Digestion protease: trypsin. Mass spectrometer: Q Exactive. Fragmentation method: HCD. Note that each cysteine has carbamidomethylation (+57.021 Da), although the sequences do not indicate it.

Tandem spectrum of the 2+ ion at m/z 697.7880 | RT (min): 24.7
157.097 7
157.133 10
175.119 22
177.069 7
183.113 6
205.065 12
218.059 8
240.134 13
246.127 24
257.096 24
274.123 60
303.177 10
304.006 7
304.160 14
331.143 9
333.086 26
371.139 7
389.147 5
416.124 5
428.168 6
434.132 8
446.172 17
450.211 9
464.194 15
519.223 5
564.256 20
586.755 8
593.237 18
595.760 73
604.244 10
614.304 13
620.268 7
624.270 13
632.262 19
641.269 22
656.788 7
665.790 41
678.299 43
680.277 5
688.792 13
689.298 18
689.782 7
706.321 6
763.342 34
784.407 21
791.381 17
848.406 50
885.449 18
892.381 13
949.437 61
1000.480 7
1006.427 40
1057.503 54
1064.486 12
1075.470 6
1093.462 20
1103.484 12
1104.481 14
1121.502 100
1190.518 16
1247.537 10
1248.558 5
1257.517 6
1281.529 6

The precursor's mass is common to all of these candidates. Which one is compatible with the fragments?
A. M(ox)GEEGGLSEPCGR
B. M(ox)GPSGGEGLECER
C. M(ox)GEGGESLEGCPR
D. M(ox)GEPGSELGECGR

Candidate B. For the b and y ions, the match counts are 6 for A, 16 for B, 6 for C and 6 for D.

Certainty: 0.99
Interpreted peaks:
| m/z | ion |
|---|---|
| 175.12 | y1 |
| 177.07 | a2 |
| 205.07 | b2 |
| 274.12 | a3 |
| 304.16 | y2 |
| 371.14 | b4-H2O |
| 389.15 | b4 |
| 446.17 | b5 |
| 464.19 | y3 |
| 586.76 | y11-H2O++ |
| 593.24 | y4 |
| 595.76 | y11++ |
| 624.27 | y12++ |
| 665.79 | parent-CH4SO++ |
| 689.30 | y5-NH3 |
| 706.32 | y5 |
| 763.34 | y6 |
| 892.38 | y7 |
| 1006.43 | y9 |
| 1093.46 | y10 |
| 1190.52 | y11 |
| 1247.54 | y12 |
Likely also present: LCGDTGLNNM(ox)QR, charge 2, m/z 697.81; its peaks: y2 303.18, b3 331.14, y3 450.21, y4 564.26, b6 604.24, y5 678.30, y6 791.38, y7 848.41, y9 1064.49, y10 1121.50, y11 1281.53